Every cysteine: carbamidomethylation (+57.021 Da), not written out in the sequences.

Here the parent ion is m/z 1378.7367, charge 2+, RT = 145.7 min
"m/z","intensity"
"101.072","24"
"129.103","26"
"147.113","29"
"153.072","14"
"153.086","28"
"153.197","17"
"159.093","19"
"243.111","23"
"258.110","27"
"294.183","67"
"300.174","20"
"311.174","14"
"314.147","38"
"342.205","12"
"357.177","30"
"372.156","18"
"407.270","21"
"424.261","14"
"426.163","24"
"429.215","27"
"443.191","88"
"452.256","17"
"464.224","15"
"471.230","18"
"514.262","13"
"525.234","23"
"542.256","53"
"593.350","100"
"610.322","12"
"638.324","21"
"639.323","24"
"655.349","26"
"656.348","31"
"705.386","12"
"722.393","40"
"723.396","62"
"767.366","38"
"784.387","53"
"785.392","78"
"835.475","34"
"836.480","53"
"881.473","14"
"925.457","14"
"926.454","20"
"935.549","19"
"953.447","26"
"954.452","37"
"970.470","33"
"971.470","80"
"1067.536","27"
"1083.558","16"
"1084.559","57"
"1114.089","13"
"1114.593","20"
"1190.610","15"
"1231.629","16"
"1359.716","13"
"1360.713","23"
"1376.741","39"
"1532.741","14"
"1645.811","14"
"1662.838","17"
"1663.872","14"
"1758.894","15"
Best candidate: LPVNTSSLSVLLNNNGGVIDDCIITK (0.60); or another sequence or form (0.40)
Measured neutral mass: 2755.459 Da
Fragment ions:
- y1-H2O, 129.103
- y1, 147.113
- b4, 424.261
- b9-H2O, 881.473
- y11, 1190.610
- y14, 1532.741
- y15, 1645.811
- b17-NH3, 1663.872
- y16, 1758.894

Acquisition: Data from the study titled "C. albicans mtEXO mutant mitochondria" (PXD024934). The sample derives from Candida albicans. Sample details: material: isolated mitochondria; extract: FASP trypsin digest. Protein cleavage by trypsin. Fragmentation: HCD; instrument: LTQ Orbitrap Elite.